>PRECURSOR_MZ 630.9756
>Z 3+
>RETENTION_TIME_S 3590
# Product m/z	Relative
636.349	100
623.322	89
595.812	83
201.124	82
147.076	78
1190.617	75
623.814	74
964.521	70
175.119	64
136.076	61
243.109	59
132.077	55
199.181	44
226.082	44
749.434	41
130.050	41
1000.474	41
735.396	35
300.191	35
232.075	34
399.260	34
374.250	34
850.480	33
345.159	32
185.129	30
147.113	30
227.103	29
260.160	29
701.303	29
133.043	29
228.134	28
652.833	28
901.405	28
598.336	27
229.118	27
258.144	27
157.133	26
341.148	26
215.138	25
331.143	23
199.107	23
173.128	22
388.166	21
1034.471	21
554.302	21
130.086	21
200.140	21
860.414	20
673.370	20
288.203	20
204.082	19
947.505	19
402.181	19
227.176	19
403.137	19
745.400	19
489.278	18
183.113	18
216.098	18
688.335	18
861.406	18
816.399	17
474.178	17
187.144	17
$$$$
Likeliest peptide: NQC(cam)ALNPENTIFDAKR [secure, 99%]
PTMs: carbamidomethylation on C3 | Molecular formula: C79H127N25O27S | Mass error: -0.2 ppm | Matched intensity: 36% | Backbone bonds with an ion: 12 of 15 | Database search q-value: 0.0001 | Neutral mass: 1889.905 Da | Order not fixed by the main ion series: N1-Q2, P7-E8, A14-K15
Fragment annotation: 133.04 is immonium C(cam); 175.12 is y1; 226.08 is b2-NH3; 243.11 is b2; 341.15 is NPE internal; 345.16 is C(cam)AL internal; 374.25 is y3; 403.14 is b3; 474.18 is b4; 489.28 is y4; 595.81 is y10++; 636.35 is y5; 652.83 is y11++; 701.30 is b6; 749.43 is y6; 816.40 is y14-NH3++; 850.48 is y7; 964.52 is y8; 1190.62 is y10

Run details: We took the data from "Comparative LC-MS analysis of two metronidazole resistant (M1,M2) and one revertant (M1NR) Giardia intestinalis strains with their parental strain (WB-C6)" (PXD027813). The sample was taken from Giardia lamblia ATCC 50803. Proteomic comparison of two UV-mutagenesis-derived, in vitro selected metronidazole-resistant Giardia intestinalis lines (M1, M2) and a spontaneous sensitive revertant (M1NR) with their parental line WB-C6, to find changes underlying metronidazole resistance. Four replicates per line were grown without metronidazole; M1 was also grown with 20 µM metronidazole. Sample details: material: trophozoite cells; medium: TYI-S-33; strain: WB-C6; genotype: parental, metronidazole sensitive. Protease used: trypsin. Instrument and fragmentation method: Q Exactive Plus, HCD.